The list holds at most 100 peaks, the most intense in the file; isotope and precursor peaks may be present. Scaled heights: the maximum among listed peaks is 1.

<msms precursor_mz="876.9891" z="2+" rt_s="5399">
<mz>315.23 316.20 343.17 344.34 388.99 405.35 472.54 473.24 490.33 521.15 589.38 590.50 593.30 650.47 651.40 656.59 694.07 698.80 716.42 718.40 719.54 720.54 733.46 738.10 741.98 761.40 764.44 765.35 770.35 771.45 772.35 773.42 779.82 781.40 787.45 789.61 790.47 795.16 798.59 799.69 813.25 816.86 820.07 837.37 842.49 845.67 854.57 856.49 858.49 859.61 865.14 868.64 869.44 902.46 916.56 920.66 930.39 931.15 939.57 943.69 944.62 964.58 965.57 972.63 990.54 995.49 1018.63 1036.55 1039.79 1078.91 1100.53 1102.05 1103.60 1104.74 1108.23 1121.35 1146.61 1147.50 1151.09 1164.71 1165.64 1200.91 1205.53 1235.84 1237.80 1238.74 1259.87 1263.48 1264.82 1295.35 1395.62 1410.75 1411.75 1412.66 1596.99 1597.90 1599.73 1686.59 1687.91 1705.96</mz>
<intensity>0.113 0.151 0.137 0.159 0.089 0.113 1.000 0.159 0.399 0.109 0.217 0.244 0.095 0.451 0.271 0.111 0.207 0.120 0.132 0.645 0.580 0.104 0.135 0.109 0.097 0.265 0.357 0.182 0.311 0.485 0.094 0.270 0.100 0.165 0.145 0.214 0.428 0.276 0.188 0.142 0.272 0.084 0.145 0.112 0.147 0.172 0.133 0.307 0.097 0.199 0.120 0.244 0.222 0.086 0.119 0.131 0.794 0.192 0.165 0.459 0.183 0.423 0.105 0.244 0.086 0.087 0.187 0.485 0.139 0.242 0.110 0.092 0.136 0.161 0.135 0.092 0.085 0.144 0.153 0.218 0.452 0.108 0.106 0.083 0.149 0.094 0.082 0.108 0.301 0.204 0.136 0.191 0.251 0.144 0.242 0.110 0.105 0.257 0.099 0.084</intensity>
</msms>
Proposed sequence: (tmt)-IFVEASLNGGC(cam)K(tmt) (99%)
Chemical formula: C72[13C]8H131N17[15N]2O22S; Mass error: -0.5 ppm; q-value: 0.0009; From protein: Golgi-specific brefeldin A-resistance guanine nucleotide exchange factor 1 (GBF1, Q92538); Protein positions: 1421-1432
Peak assignments: a1 = 315.23, b1 = 343.17, b2 = 490.33, b3 = 589.38, y3 = 593.30, y4 = 650.47, b4 = 718.40, y5 = 764.44, y5 isotope = 765.35, b5-H2O = 771.45, b5-H2O isotope = 772.35, b5 = 789.61, b6-H2O = 858.49, y7 = 964.58, y7 isotope = 965.57, b8 = 1103.60, y9-H2O = 1146.61, y9 = 1164.71, y11 = 1410.75

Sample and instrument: The sample was sourced from Homo sapiens. The sample: fraction: 2. Enzyme used for proteolysis: trypsin. Instrument = Orbitrap Fusion Lumos; fragmentation = CID. Fragments were measured at unit resolution, so match them within 0.5 m/z.